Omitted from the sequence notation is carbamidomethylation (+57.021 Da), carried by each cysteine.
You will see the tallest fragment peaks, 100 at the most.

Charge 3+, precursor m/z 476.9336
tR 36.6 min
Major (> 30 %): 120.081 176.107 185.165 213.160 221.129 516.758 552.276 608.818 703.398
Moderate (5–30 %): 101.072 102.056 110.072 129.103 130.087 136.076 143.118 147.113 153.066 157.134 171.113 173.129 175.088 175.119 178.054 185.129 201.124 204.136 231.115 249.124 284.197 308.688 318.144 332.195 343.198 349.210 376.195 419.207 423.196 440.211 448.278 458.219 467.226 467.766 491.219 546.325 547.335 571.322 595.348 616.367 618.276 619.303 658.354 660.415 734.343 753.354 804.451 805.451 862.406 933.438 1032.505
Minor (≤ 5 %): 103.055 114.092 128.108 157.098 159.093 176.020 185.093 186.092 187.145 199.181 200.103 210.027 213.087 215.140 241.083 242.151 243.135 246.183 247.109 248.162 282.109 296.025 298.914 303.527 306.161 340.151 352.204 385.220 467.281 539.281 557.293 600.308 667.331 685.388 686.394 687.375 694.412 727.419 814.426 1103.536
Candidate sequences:
1) LVIAVAQDKDSNR - 99%
Theoretical neutral mass: 1427.7732 Da; Error: +4.0 ppm; Share of listed intensity explained: 35%; Bonds covered: 10 of 12; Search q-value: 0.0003; Measured neutral mass: 1427.779 Da; Residues whose order the peaks leave open: D8-K9, S11-N12
Assigned peaks:
- 101.072: imm Q
- 175.119: y1
- 185.165: a2
- 213.160: b2
- 242.151: internal AVA
- 284.197: internal VIA
- 376.195: y3
- 423.196: y7-NH3^2+
- 458.219: y8-H2O^2+
- 467.226: y8^2+
- 491.219: y4
- 516.758: y9^2+
- 552.276: y10^2+
- 600.308: y11-NH3^2+
- 608.818: y11^2+
- 658.354: y12^2+
- 734.343: y6
- 862.406: y7
- 933.438: y8
- 1032.505: y9
- 1103.536: y10

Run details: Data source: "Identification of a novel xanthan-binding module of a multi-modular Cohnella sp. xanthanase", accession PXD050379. Species: Cohnella sp. Recorded for this sample: strain: 56 VKM B-36720; genome: JAZDQE000000000; material: culture supernatant (secretome); extract: in-gel tryptic digest. enzyme=trypsin. Spectra from Q Exactive HF, fragmentation method HCD.